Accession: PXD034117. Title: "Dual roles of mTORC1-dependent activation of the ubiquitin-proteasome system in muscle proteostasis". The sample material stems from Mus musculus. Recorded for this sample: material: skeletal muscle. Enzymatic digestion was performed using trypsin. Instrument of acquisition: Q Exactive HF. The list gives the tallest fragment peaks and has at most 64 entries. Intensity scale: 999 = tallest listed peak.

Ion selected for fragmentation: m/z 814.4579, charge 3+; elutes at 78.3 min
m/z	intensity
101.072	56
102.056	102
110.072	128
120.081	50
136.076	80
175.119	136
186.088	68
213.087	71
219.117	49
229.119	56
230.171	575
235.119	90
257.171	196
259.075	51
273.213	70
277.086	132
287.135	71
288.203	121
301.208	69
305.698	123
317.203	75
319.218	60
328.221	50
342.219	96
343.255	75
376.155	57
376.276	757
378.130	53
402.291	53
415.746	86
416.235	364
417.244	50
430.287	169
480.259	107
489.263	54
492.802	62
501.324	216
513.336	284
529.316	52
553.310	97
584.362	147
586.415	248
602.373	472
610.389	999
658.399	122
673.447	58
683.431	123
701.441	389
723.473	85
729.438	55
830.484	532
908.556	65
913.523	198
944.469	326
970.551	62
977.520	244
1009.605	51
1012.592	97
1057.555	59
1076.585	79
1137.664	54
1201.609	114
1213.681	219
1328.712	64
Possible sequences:
#1 [TMT6plex]-SIATVEM[Oxidation]VIDGATGQLPHK[TMT6plex] - almost certain
PTMs: a TMT 6/10/11-plex tag on the N-terminus, oxidation on M7 and a TMT 6/10/11-plex tag on K19
Formula: C101[13C]8H183N25[15N]2O33S
Error: +4.8 ppm
Bond coverage: 15 of 18
From protein: Titin (Ttn, A2ASS6)
Location: 233-251
Organism: Mus musculus
Neutral mass: 2440.352 Da
Residues the ladder does not order: I9-D10, G11-A12, G14-Q15
Fragment annotation: imm(Q) at 101.07; imm(E) at 102.06; imm(H) at 110.07; GQ internal at 186.09; VE internal at 229.12; intact tag at 230.17; PH internal at 235.12; y2++ at 257.17; EM[Oxidation]-H2O internal at 259.08; EM[Oxidation] internal at 277.09; TGQ internal at 287.14; y3++ at 305.70; b1 at 317.20; VEM[Oxidation] internal at 376.16; y1 at 376.28; a2 at 402.29; b2 at 430.29; b3 at 501.32; y2 at 513.34; b4-H2O at 584.36; b4 at 602.37; y3 at 610.39; a5 at 673.45; b5-H2O at 683.43; b5 at 701.44; y4 at 723.47; b6 at 830.48; y6 at 908.56; b7-CH4SO at 913.52; b7 at 977.52; y7 at 1009.61; b8-CH4SO at 1012.59; b8 at 1076.59; y9 at 1137.66